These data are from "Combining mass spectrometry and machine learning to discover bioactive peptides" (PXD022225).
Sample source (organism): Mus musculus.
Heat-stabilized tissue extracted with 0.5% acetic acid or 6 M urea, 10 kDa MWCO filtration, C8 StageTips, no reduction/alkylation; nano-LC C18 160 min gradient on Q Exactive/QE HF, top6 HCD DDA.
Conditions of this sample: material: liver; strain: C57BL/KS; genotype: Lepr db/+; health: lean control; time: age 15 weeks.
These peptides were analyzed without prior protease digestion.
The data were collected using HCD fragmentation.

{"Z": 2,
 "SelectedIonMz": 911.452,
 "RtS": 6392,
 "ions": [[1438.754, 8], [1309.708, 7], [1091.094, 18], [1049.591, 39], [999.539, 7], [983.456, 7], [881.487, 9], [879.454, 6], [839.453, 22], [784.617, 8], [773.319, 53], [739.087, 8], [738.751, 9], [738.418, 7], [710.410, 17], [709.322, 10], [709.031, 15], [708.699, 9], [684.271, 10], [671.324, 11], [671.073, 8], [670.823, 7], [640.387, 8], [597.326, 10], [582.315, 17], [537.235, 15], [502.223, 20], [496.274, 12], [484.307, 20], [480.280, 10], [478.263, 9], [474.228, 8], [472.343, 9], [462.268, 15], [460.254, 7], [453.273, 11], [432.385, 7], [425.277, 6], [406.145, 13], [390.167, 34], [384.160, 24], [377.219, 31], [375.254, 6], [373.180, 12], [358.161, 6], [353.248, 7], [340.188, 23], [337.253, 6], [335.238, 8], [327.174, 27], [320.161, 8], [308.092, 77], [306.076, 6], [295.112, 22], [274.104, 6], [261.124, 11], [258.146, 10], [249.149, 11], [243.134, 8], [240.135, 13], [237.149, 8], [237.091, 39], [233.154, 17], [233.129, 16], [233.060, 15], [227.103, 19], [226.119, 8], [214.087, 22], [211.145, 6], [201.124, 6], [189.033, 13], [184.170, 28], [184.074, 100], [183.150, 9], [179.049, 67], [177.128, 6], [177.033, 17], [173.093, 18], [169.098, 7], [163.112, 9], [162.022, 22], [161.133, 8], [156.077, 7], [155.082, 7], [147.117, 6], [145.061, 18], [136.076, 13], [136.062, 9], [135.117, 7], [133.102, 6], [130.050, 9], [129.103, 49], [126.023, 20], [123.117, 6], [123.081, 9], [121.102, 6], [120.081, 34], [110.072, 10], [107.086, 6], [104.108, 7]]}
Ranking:
1. KEPELLEPIPYEFM(ox)A	high, 99%
Molecular formula: C85H128N16O26S
Calculated monoisotopic mass: 1820.8906 Da
Intensity explained: 22%
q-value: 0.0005
Protein: Large ribosomal subunit protein eL21 (Rpl21, O09167)
Residues: 146-160
Organism: Mus musculus
What each peak is: y6+ at 773.319, y2+ at 237.091, b9+ at 1049.591, Imm-F at 120.081, y3+ at 384.160, b7+ at 839.453, y2-CH4SO+ at 173.093, b6+ at 710.410, b2-H2O+ at 240.135, Imm-Y at 136.076, b2+ at 258.146, b5+ at 597.326, y6-CH4SO+ at 709.322, y3-CH4SO+ at 320.161, b12+ at 1438.754, y8+ at 983.456, b11+ at 1309.708, parent-CH4SO++ at 879.454